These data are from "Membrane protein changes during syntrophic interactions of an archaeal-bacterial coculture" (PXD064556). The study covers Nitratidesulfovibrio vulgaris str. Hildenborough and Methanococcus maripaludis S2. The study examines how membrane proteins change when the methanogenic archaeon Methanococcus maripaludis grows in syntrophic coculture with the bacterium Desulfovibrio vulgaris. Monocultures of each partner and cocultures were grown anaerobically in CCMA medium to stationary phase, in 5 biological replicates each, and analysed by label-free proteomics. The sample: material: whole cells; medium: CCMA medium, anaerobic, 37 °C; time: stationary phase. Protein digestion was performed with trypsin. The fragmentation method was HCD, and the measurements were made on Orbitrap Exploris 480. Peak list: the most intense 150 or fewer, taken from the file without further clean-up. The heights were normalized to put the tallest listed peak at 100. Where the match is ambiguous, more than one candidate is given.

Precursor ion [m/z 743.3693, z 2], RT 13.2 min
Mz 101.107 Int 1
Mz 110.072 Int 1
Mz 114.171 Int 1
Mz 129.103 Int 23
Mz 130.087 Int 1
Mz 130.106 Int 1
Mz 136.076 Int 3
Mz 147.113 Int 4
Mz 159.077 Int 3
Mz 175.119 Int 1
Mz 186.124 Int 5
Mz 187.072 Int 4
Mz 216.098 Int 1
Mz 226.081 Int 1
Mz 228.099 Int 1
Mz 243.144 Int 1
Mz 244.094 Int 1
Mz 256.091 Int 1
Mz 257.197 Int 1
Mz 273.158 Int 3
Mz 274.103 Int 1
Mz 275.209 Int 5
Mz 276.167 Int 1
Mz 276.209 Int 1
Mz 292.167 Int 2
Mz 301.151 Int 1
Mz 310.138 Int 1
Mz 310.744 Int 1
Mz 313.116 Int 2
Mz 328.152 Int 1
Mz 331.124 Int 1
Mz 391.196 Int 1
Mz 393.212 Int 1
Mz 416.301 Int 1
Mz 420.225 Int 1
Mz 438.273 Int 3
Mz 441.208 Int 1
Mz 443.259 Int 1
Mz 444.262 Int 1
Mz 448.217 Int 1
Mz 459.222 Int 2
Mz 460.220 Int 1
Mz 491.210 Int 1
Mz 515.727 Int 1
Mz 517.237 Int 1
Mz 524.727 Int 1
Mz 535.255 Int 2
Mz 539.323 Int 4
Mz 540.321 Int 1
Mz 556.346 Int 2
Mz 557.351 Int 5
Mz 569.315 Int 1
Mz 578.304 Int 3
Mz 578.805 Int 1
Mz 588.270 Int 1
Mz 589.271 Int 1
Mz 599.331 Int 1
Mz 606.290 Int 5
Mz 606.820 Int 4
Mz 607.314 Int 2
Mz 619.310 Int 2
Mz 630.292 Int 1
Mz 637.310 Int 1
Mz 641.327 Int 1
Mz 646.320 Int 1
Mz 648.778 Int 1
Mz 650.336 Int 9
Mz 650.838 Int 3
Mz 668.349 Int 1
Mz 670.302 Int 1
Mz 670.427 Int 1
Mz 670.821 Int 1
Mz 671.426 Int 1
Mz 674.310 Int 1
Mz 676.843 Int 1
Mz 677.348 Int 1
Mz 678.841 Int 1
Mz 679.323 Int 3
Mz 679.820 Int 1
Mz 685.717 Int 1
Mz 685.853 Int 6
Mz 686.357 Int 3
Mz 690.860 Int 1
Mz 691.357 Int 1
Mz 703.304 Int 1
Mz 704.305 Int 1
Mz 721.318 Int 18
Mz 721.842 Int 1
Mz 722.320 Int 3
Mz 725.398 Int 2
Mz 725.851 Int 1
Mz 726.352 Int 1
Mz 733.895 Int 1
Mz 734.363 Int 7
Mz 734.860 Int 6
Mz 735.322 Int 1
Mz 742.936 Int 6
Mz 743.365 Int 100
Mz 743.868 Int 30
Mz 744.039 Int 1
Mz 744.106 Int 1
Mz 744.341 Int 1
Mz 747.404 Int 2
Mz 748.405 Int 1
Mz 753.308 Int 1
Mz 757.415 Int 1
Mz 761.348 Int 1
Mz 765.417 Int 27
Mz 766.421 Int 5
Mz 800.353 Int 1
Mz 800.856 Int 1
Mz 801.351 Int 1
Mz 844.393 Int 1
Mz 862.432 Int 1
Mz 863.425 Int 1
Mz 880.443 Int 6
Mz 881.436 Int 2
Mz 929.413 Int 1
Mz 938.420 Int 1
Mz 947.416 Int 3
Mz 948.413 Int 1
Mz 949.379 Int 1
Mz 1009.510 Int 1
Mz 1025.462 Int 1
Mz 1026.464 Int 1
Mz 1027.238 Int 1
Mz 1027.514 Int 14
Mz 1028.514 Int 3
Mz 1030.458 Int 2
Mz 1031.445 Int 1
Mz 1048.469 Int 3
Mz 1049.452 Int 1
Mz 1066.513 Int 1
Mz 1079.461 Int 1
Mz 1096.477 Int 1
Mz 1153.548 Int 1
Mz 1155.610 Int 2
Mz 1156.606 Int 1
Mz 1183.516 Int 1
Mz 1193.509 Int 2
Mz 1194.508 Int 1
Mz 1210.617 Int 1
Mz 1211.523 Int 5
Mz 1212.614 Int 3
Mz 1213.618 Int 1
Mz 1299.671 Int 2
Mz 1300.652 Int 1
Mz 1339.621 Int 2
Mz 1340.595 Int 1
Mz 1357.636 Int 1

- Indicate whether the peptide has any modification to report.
  No reportable modification.

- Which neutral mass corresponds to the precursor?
  Multiplying (m/z − 1.00728) by 2 gives a neutral mass of 1484.724 Da.

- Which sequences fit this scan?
  1) DASGKFDPETYKK - 99%

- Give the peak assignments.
  101.107 immonium K, 129.103 y1-H2O+, 130.087 y1-NH3+, 130.106 y1-H2O+ isotope, 136.076 immonium Y, 147.113 y1+, 159.077 a2+, 186.124 internal GK, 187.072 b2+, 216.098 internal ASG, 256.091 b3-H2O+, 257.197 y2-H2O+, 273.158 internal SGK, 274.103 b3+, 275.209 y2+, 292.167 internal YK, 313.116 b4-H2O+, 328.152 internal PET, 331.124 b4+, 391.196 internal KFD, 393.212 internal TYK, 420.225 internal SGKF, 438.273 y3+, 441.208 b5-H2O+, 459.222 b5+, 515.727 b10-H2O++, 539.323 y4+, 540.321 y4+ isotope, 578.304 y9++, 578.805 y9++ isotope, 606.290 b6+, 606.820 y10++, 619.310 internal PETYK, 641.327 y11-H2O++, 650.336 y11++, 650.838 y11++ isotope, 676.843 y12-H2O++, 677.348 y12-H2O++ isotope, 685.853 y12++, 686.357 y12++ isotope, 703.304 b7-H2O+, 704.305 b7-H2O+ isotope, 721.318 b7+, 722.320 b7+ isotope, 734.363 p-H2O++, 734.860 p-H2O++ isotope, 743.365 p++, 743.868 p++ isotope, 747.404 y6-H2O+, 748.405 y6-H2O+ isotope, 765.417 y6+, 766.421 y6+ isotope, 800.353 b8-H2O+, 801.351 b8-H2O+ isotope, 862.432 y7-H2O+, 880.443 y7+, 947.416 b9+, 948.413 b9+ isotope, 1009.510 y8-H2O+, 1027.514 y8+, 1028.514 y8+ isotope, 1030.458 b10-H2O+, 1031.445 b10-NH3+, 1048.469 b10+, 1155.610 y9+, 1156.606 y9+ isotope, 1193.509 b11-H2O+, 1194.508 b11-H2O+ isotope, 1211.523 b11+, 1299.671 y11+, 1339.621 b12+

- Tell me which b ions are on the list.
  b2, b3, b4, b5, b6, b7, b9, b10, b11 and b12.

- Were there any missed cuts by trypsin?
  Cleavage did not occur after K5 and K12; the total is 2.